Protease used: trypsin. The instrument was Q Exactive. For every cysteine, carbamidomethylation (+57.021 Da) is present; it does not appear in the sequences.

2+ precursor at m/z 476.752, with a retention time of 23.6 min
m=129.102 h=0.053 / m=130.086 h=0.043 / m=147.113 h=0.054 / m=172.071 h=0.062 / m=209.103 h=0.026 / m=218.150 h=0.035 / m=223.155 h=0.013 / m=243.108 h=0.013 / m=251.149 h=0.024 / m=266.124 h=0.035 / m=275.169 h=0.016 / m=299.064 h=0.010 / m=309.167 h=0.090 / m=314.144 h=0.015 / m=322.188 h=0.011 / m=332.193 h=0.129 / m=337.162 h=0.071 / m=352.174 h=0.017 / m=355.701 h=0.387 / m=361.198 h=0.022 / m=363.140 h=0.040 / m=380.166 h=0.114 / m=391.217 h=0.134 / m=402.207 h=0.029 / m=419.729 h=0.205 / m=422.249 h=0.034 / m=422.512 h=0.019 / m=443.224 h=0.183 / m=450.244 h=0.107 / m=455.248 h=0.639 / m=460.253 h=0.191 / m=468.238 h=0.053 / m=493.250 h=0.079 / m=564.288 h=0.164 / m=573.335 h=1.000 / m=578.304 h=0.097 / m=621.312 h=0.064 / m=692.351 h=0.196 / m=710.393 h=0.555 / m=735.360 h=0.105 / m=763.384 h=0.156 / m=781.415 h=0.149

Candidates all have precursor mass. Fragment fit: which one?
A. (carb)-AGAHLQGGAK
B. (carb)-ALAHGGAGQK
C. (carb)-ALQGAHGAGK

A, namely (carb)-AGAHLQGGAK.

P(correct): 85%
Peak identities: [(147.113, "y(1)"), (218.150, "y(2)"), (275.169, "y(3)"), (332.193, "y(4)"), (460.253, "y(5)"), (573.335, "y(6)"), (710.393, "y(7)"), (355.701, "y(7)^2"), (391.217, "y(8)^2"), (419.729, "y(9)^2"), (172.071, "b(2)"), (243.108, "b(3)"), (380.166, "b(4)"), (493.250, "b(5)"), (621.312, "b(6)"), (735.360, "b(8)"), (129.102, "y(1)-H2O"), (130.086, "y(1)-NH3"), (443.224, "y(5)-NH3"), (352.174, "a(4)"), (468.238, "p-NH3^2"), (209.103, "internal AH"), (223.155, "internal HL-CO"), (251.149, "internal HL"), (266.124, "internal GAH"), (314.144, "internal QGGA"), (322.188, "internal AHL"), (450.244, "internal AHLQ")]